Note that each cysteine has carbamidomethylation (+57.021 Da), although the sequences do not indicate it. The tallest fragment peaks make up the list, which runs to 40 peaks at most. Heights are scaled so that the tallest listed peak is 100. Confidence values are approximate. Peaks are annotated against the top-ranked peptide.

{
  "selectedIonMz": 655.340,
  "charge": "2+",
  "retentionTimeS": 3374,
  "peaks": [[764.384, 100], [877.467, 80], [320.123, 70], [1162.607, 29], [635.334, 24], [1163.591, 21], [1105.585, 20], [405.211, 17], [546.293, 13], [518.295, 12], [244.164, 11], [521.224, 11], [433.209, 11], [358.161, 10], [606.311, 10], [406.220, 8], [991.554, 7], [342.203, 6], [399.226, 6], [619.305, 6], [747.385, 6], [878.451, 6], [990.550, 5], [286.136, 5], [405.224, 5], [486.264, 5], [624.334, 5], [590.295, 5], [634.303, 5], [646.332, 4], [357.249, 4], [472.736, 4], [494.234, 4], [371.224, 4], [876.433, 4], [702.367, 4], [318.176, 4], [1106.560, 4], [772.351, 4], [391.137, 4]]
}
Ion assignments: 244.164 [y2], 318.176 [y5++], 320.123 [b3], 342.203 [internal DLI], 357.249 [y3], 358.161 [internal IED], 399.226 [internal GDLI], 405.211 [a4], 433.209 [b4], 518.295 [a5], 521.224 [internal IEDY], 546.293 [b5], 635.334 [y5], 646.332 [p-H2O++], 764.384 [y6], 772.351 [b7-H2O], 877.467 [y7], 990.550 [y8], 991.554 [y8 M+1], 1105.585 [y9], 1162.607 [y10]
Suggested sequence: FGDLIEDYLPK
Match confidence: very high, 99%
Formula: C62H92N12O19
Intensity explained: 80%
Protein match: DUF11 domain-containing protein (NEF87_004105, A0ABY6HWE5)
Location: 35-45
Protein's organism: Candidatus Lokiarchaeum

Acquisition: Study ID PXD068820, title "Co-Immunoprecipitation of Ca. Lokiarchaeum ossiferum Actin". The sample comes from Candidatus Lokiarchaeum ossiferum. Experimental condition: material: formaldehyde-crosslinked cell lysate; treatment: IgG beads (control); extract: immunoprecipitation, on-bead digest. The digest was prepared with trypsin. Instrument: timsTOF HT.